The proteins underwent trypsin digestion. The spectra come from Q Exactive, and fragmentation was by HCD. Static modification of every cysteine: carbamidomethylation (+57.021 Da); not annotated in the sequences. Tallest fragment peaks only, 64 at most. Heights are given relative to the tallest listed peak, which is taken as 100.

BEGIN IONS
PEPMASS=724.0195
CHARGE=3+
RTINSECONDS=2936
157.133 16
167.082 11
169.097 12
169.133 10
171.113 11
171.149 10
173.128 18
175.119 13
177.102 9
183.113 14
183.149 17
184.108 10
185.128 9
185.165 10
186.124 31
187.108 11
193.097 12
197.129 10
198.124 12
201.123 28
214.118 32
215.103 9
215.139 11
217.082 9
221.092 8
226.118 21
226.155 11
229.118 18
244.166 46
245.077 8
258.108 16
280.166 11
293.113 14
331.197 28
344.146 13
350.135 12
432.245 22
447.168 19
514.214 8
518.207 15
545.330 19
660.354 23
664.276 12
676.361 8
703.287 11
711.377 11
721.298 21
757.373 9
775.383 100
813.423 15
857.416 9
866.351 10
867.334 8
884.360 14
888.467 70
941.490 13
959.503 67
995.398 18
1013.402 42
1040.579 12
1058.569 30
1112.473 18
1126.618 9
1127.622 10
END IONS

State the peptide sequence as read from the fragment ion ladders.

A neutral mass of 2169.037 Da follows from the precursor at m/z 724.0195 with charge 3+.

Starting from water plus a proton (19.018), the y series reads from the C-terminus:
y2 244.166: +225.148 = a gap consistent with K + P
y3 331.197: +87.031 = S
y4 432.245: +101.048 = T
y5 545.330: +113.085 = L/I
y6 660.354: +115.024 = D
y7 775.383: +115.029 = maybe D
y8 888.467: +113.084 = L/I
y9 959.503: +71.036 = A
y10 1058.569: +99.066 = V
From the last y ion to the whole peptide (MH+): 1111.47 = a gap, left open

b ladder (N-terminus first), start = proton (1.007):
b? 664.276: +663.269 = a gap, left open
b? 721.298: +57.022 = G
b? 884.360: +163.062 = Y
b? 1013.402: +129.042 = E
b? 1112.473: +99.071 = V

Sequence with mass gaps: [663.269 Da]GYEVVAL[115.029 Da]DLTS[225.148 Da]. Any L could be I.

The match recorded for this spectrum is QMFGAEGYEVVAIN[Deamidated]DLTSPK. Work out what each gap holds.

The gap of 663.269 is QMFGAE, calculated 663.269.
The gap of 115.029 is N[Deamidated], calculated 115.027.
The gap of 225.148 is PK, calculated 225.148.
Peptide mass: 2169.030 Da (calculated).

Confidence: very high
Assigned peaks: 775.38 (y7), 888.47 (y8), 959.50 (y9), 244.17 (y2), 1013.40 (b9), 1058.57 (y10), 201.12 (EV-CO internal), 331.20 (y3), 660.35 (y6), 432.25 (y4), 721.30 (b7), 545.33 (y5), 447.17 (b4-NH3), 1112.47 (b10), 995.40 (b9-H2O), 229.12 (EV internal), 157.13 (AI-CO internal), 258.11 (GAE internal), 518.21 (b5-NH3), 293.11 (YE internal), 884.36 (b8), 941.49 (y9-H2O), 344.15 (IN[Deamidated]D internal), 350.14 (EGY internal), 193.10 (GY-CO internal), 664.28 (b6), 171.11 (VA internal), 215.14 (LT internal), 226.16 (y2-H2O), 703.29 (b7-H2O), 197.13 (LT-H2O internal), 866.35 (b8-H2O), 757.37 (y7-H2O), 185.13 (AI internal), 867.33 (b8-NH3), 221.09 (GY internal)